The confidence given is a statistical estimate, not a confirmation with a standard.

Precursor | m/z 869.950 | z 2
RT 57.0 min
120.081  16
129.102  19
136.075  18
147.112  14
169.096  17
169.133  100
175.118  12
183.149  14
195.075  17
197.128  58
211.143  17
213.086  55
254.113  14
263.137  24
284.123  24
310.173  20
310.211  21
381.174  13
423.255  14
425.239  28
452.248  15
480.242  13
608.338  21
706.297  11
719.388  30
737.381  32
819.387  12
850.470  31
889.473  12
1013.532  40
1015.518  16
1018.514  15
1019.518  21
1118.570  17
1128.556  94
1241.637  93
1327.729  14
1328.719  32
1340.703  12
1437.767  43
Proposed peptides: {"ETAPVLDYLENALYK": "99%"}
Theoretical neutral mass: 1737.8825 Da
Intensity explained: 74%
Bond coverage: 11 of 14
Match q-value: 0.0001
Measured neutral mass: 1737.885 Da
Residues whose order the peaks leave open: E1-A3, N11-A12
Peak assignments: 129.102 (y1-H2O); 136.075 (immonium Y); 147.112 (y1); 169.096 (int AP); 169.133 (int PV-CO); 197.128 (int PV); 213.086 (b2-H2O); 284.123 (b3-H2O); 310.173 (y2); 310.211 (int PVL); 381.174 (b4-H2O); 423.255 (y3); 425.239 (int PVLD); 480.242 (b5-H2O); 608.338 (y5); 719.388 (y12++); 737.381 (y6); 850.470 (y7); 1013.532 (y8); 1128.556 (y9); 1241.637 (y10); 1340.703 (y11); 1437.767 (y12)

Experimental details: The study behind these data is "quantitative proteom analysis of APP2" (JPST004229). Sample origin: Arabidopsis thaliana. The sample was digested using trypsin. Instrument: Orbitrap Exploris 480 (fragmentation by HCD).